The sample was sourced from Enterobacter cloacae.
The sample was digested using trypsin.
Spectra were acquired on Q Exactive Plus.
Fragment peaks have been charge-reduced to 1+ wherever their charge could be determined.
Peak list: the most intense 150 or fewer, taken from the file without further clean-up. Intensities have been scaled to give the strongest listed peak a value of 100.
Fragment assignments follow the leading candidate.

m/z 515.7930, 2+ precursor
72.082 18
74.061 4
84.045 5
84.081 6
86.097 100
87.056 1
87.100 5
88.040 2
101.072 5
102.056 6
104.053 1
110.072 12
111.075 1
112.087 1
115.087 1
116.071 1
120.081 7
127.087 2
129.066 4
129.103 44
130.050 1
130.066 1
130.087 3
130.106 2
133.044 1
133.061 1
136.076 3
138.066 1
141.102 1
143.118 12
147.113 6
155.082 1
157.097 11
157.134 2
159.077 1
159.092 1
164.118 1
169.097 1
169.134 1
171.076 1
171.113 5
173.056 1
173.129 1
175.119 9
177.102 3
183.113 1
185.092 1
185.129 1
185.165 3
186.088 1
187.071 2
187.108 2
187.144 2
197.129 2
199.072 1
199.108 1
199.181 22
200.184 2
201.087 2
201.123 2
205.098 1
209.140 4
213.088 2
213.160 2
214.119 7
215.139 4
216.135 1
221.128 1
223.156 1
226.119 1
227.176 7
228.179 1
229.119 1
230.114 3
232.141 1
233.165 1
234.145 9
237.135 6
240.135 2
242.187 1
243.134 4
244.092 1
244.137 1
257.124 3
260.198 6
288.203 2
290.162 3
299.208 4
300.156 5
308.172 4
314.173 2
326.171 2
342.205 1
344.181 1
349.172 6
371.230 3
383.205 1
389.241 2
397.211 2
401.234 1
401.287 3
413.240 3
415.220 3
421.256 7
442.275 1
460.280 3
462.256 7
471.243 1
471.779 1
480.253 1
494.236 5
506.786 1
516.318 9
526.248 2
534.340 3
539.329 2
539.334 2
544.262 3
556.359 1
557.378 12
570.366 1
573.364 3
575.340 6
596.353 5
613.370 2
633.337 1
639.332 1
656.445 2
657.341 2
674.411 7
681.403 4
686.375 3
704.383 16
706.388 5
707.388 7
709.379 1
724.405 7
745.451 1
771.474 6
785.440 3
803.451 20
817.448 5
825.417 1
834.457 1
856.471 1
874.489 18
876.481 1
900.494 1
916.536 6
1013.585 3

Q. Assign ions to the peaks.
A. y1 +K (147.11) | y2 +S (234.15) | y3 +D (349.17) | y4 +L (462.26) | y5 +I (575.34) | y6 +E (704.38) | y8 +GI (874.49) | b2 +GV (157.10) | b3 +G (214.12) | y1-NH3 (130.09) | y2-H2O (216.14) | y6-H2O (686.38) | y6-NH3²⁺ (344.18) | y8-H2O (856.47) | a2 (129.10) | prec-H2O²⁺ (506.79) | internal-GI-CO (143.12) | internal-GI (171.11) | internal-IL-CO (199.18) | internal-LD-CO (201.12) | internal-IE-CO (215.14) | internal-IL (227.18) | internal-LD (229.12) | internal-IE (243.13) | internal-GIE (300.16) | internal-ILD (342.21) | internal-GIEI (413.24) | internal-EILD (471.24) | immonium V (72.08) | immonium E-H2O (84.05) | immonium K-NH3 (84.08) | immonium L/I (86.10) | immonium D (88.04) | immonium E (102.06) | immonium L/I M+1 (87.10) | internal-IL-CO M+1 (200.18) | internal-IL M+1 (228.18) | internal-IE M+1 (244.14)

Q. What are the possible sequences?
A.
1. GVGIEILDSK (0.99)

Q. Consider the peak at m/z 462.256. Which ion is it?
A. Ion y4 is the peak at m/z 462.256: the last 4 residues (LDSK), charge 1+.

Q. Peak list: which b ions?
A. b2 and b3.

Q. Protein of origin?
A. Type 1 fimbrial protein subunit FimA (DN595_00315, A0AB37VP48), residues 125 to 134 (not unique: other genes encoding it, 5).